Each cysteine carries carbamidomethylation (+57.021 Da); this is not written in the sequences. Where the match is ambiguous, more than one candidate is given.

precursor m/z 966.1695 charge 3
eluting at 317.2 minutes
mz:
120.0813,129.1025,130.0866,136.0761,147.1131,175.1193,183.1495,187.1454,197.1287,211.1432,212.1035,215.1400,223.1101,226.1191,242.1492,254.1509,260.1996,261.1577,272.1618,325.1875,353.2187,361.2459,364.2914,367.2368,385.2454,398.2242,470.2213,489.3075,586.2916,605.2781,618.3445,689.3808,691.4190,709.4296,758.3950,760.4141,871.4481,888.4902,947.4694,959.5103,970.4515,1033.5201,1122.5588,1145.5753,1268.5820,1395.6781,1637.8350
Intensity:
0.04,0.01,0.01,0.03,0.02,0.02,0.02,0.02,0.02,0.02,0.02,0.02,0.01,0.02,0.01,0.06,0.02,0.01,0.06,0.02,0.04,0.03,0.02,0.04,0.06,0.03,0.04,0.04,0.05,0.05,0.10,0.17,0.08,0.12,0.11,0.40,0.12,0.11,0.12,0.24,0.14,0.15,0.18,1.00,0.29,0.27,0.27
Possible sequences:
* GLTIVGSVIQGSFLESYGEAQAAEQTIK (90%)
Modified residues: none; Chemical formula: C128H206N32O44; Calculated monoisotopic mass: 2895.4866 Da; Bond coverage: 13 of 27; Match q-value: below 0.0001; Organism: Homo sapiens; Observed mass: 2895.487 Da; Order taken from the database: G1-T3, V5-E15, S16-Y17, G18-E19
Labelled peaks: 1145.5753 is y11, 760.4141 is y7, 1395.6781 is y13, 959.5103 is y9, 689.3808 is y6, 871.4481 is y8-NH3, 709.4296 is b8-H2O, 888.4902 is y8, 618.3445 is y5, 272.1618 is b3, 385.2454 is b4, 254.1509 is b3-H2O, 120.0813 is imm F, 367.2368 is b4-H2O, 489.3075 is y4, 136.0761 is imm Y, 361.2459 is y3, 187.1454 is internal LT-CO, 197.1287 is internal LT-H2O, 147.1131 is y1, 260.1996 is y2, 215.1400 is internal LT, 242.1492 is internal IQ, 130.0866 is y1-NH3, 129.1025 is y1-H2O

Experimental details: Species listed for the study: Homo sapiens and Toxoplasma gondii RH. Recorded for this sample: strain: RH AP2XII-1 mAID / AP2XI-2 mAID; material: infected human foreskin fibroblast cells; genotype: AP2XII-1 and AP2XI-2 conditional double knockdown (auxin-inducible degron); treatment: indole-3-acetic acid (AP2 depletion); time: 48 h; medium: DMEM with 10% fetal bovine serum. The proteins had been digested by trypsin. Spectra from Q Exactive HF.